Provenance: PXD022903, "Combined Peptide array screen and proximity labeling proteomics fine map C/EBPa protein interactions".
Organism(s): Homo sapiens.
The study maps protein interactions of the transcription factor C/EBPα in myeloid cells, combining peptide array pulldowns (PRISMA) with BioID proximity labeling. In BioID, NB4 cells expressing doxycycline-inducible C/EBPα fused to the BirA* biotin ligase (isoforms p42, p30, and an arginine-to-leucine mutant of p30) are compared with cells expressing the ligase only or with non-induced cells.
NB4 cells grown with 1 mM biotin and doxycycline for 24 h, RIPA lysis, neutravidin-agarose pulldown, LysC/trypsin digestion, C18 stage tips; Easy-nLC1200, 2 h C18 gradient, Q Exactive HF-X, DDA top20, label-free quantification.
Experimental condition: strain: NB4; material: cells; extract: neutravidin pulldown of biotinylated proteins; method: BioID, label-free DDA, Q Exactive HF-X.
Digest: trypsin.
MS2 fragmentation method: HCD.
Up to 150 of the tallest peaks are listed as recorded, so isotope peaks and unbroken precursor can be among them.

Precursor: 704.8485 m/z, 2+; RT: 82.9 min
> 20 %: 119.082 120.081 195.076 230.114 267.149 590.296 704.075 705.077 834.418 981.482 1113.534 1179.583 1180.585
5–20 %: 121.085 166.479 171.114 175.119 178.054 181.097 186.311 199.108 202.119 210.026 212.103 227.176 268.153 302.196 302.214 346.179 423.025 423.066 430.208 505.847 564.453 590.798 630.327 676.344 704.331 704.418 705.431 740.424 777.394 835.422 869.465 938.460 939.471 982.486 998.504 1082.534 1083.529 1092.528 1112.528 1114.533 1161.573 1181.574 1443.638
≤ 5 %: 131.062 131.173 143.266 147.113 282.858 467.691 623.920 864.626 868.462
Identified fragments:
- 147.113: y1 +K
- 430.208: y3 +N[Ammonia-loss]W
- 630.327: y5 +TV
- 777.394: y6 +F
- 834.418: y7 +G
- 981.482: y8 +F
- 1082.534: y9 +T
- 1179.583: y10 +P
- 590.296: y10^2+
- 230.114: b2 +TQ
- 1161.573: y10-H2O
- 212.103: b2-H2O
- 202.119: a2
- 171.114: internal PT-CO
- 181.097: internal PT-H2O
- 199.108: internal PT
- 346.179: internal PTF
- 120.081: immonium F
- 121.085: immonium F M+1
- 590.798: y10^2+ M+1
- 835.422: y7 M+1
- 982.486: y8 M+1
- 1083.529: y9 M+1
- 1180.585: y10 M+1
Likeliest peptide: TQPTFGFTVN[Ammonia-loss]WK
Confidence in the match: 70%
Next best: another sequence or form (confidence 30%)
Precursor neutral mass: 1407.682 Da